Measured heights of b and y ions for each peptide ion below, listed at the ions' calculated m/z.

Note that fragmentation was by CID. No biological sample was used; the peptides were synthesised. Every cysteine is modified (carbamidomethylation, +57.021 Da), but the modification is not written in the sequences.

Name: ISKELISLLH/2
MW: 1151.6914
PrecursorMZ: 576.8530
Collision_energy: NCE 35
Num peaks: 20
201.123 2 b2
269.161 16 y2
329.218 12 b3
348.226 1 y6(2+)
382.245 8 y3
458.261 31 b4
469.277 71 y4
476.795 100 y8(2+)
499.318 73 b9(2+)
520.311 64 y9(2+)
571.345 8 b5
582.361 12 y5
684.429 45 b6
695.445 45 y6
771.461 7 b7
824.488 58 y7
884.545 16 b8
952.583 10 y8
997.629 43 b9
1039.615 5 y9

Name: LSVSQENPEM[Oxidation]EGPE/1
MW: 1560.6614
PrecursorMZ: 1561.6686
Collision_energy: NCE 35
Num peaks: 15
578.213 3 y5
707.255 2 y6
758.368 10 b7
804.308 100 y7
855.421 2 b8
918.351 28 y8
984.463 12 b9
1047.394 8 y9
1131.499 27 b10
1175.452 7 y10
1260.541 79 b11
1262.484 38 y11
1317.563 45 b12
1361.553 11 y12
1414.615 10 b13

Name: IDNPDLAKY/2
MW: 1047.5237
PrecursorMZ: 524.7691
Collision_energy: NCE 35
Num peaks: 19
182.081 24 y1
229.118 40 b2
310.176 45 y2
343.161 30 b3
353.692 6 y6(2+)
381.213 19 y3
410.714 37 y7(2+)
434.232 7 b8(2+)
440.214 3 b4
468.227 4 y8(2+)
494.297 16 y4
555.241 7 b5
609.324 10 y5
668.325 11 b6
706.377 100 y6
739.362 40 b7
820.420 92 y7
867.457 30 b8
935.447 27 y8

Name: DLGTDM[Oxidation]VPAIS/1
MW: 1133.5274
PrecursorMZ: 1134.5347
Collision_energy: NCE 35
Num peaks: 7
387.187 1 b4
633.328 4 y6
649.250 2 b6
748.318 52 b7
906.424 2 y9
916.408 7 b9
1029.492 100 b10

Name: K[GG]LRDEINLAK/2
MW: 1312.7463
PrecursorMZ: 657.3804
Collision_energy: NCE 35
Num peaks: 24
218.150 19 y2
331.234 12 y3
344.205 1 y6(2+)
356.229 11 b2
401.719 2 y7(2+)
435.246 11 b6(2+)
445.277 13 y4
479.769 6 y8(2+)
492.267 97 b7(2+)
512.330 14 b3
536.311 18 y9(2+)
548.809 95 b8(2+)
558.361 30 y5
584.328 43 b9(2+)
627.357 59 b4
687.404 28 y6
756.400 34 b5
802.430 9 y7
869.484 37 b6
958.532 4 y8
983.527 50 b7
1071.616 17 y9
1096.611 63 b8
1167.648 100 b9

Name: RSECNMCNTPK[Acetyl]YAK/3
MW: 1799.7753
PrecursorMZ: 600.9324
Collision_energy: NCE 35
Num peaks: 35
187.095 2 b3(2+)
218.150 10 y2
244.140 6 b2
267.110 1 b4(2+)
276.163 2 y4(2+)
324.132 6 b5(2+)
324.689 14 y5(2+)
373.183 11 b3
375.213 17 y6(2+)
381.213 28 y3
389.652 46 b6(2+)
432.235 10 y7(2+)
469.668 31 b7(2+)
512.250 26 y8(2+)
526.689 26 b8(2+)
533.214 11 b4
551.319 8 y4
577.213 100 b9(2+)
625.739 4 b10(2+)
634.792 8 y10(2+)
647.257 43 b5
648.372 81 y5
710.792 30 b11(2+)
714.807 5 y11(2+)
749.419 25 y6
778.297 29 b6
779.328 7 y12(2+)
792.324 18 b12(2+)
822.844 2 y13(2+)
827.842 27 b13(2+)
863.462 42 y7
938.328 9 b7
1023.493 21 y8
1052.371 6 b8
1153.418 5 b9

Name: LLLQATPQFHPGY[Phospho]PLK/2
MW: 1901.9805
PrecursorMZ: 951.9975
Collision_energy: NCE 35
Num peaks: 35
340.259 2 b3
357.250 7 y3
468.318 2 b4
519.744 1 y8(2+)
539.355 9 b5
583.773 1 y9(2+)
600.279 2 y4
632.300 4 y10(2+)
640.403 8 b6
652.362 1 b12(2+)
657.301 4 y5
682.824 4 y11(2+)
718.342 2 y12(2+)
737.456 2 b7
754.354 37 y6
773.876 18 b13(2+)
782.371 11 y13(2+)
822.403 2 b14(2+)
838.913 23 y14(2+)
865.514 2 b8
878.945 7 b15(2+)
891.412 10 y7
895.456 5 y15(2+)
1012.583 4 b9
1038.481 8 y8
1149.641 35 b10
1166.539 4 y9
1246.694 3 b11
1263.592 100 y10
1303.716 2 b12
1364.640 22 y11
1435.677 16 y12
1546.745 17 b13
1676.820 1 y14
1756.882 2 b15

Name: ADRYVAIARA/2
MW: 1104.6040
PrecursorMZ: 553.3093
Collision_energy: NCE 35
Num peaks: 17
187.071 1 b2
251.161 6 y5(2+)
317.193 2 y3
343.172 6 b3
395.216 2 b7(2+)
430.277 4 y4
460.277 83 y8(2+)
501.314 12 y5
506.236 3 b4
508.785 78 b9(2+)
517.791 100 y9(2+)
600.383 8 y6
605.304 4 b5
676.341 12 b6
763.446 16 y7
789.425 9 b7
860.462 7 b8

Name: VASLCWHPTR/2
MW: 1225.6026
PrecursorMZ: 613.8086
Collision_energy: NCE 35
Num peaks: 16
258.145 5 b3
371.229 2 b4
373.219 5 y3
427.703 6 b7(2+)
428.698 2 y6(2+)
476.229 1 b8(2+)
485.240 7 y7(2+)
510.278 1 y4
528.756 100 y8(2+)
531.260 2 b5
564.274 2 y9(2+)
854.398 25 b7
856.388 8 y6
969.472 17 y7
1052.498 2 b9
1056.504 38 y8

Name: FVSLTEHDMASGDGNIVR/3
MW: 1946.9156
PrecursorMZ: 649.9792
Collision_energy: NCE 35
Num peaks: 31
247.144 8 b2
274.187 4 y2
334.176 1 b3
387.271 2 y3
409.212 9 y8(2+)
444.730 4 y9(2+)
501.314 3 y4
530.742 3 b9(2+)
548.308 1 b5
558.336 12 y5
566.261 13 b10(2+)
567.764 3 y11(2+)
609.777 15 b11(2+)
638.287 18 b12(2+)
673.363 10 y6
695.801 10 b13(2+)
700.815 3 y13(2+)
730.384 19 y7
751.339 9 y14(2+)
781.333 4 b15(2+)
807.881 6 y15(2+)
814.409 1 b7
817.416 20 y8
837.875 8 b16(2+)
851.397 100 y16(2+)
887.409 6 b17(2+)
888.453 7 y9
900.931 1 y17(2+)
929.436 2 b8
1060.477 3 b9
1131.514 8 b10

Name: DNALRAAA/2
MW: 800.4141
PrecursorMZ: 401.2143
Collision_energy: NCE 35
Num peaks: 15
161.092 5 y2
230.077 37 b2
232.129 7 y3
286.679 5 y6(2+)
301.114 34 b3
321.172 5 b6(2+)
343.701 2 y7(2+)
356.690 100 b7(2+)
388.230 32 y4
414.198 10 b4
501.314 49 y5
570.299 12 b5
572.352 49 y6
641.337 12 b6
712.374 27 b7

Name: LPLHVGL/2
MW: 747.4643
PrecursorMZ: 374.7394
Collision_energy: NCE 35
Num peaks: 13
132.102 3 y1
189.123 6 y2
211.144 10 b2
288.192 6 y3
309.192 8 b6(2+)
318.197 100 y6(2+)
324.228 2 b3
425.251 3 y4
461.287 9 b4
538.335 32 y5
560.355 10 b5
617.377 8 b6
635.388 60 y6

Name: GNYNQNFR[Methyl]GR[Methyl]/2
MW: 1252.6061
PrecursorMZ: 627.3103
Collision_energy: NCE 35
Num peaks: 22
189.135 20 y1
246.156 82 y2
335.135 27 b3
339.196 19 y5(2+)
403.225 32 y6(2+)
416.273 10 y3
449.178 16 b4
460.246 39 y7(2+)
504.736 42 b8(2+)
533.247 50 b9(2+)
541.778 100 y8(2+)
563.341 53 y4
577.237 39 b5
598.800 39 y9(2+)
677.384 15 y5
691.279 12 b6
805.443 8 y6
838.348 13 b7
919.486 11 y7
1008.465 63 b8
1065.486 78 b9
1082.549 42 y8

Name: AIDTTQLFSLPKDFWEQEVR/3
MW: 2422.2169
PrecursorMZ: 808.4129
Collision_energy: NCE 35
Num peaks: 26
300.155 2 b3
401.203 2 b4
531.289 3 y4
630.309 2 b6
660.331 5 y5
667.330 24 y10(2+)
715.880 1 b13(2+)
723.872 9 y11(2+)
743.393 4 b7
767.388 17 y12(2+)
789.414 1 b14(2+)
840.923 21 y13(2+)
846.410 5 y6
882.454 3 b15(2+)
890.462 3 b8
897.465 12 y14(2+)
946.975 2 b16(2+)
961.494 16 y15(2+)
977.494 2 b9
993.479 1 y7
1012.018 15 y16(2+)
1062.542 16 y17(2+)
1075.526 2 b18(2+)
1090.578 3 b10
1120.055 100 y18(2+)
1125.060 2 b19(2+)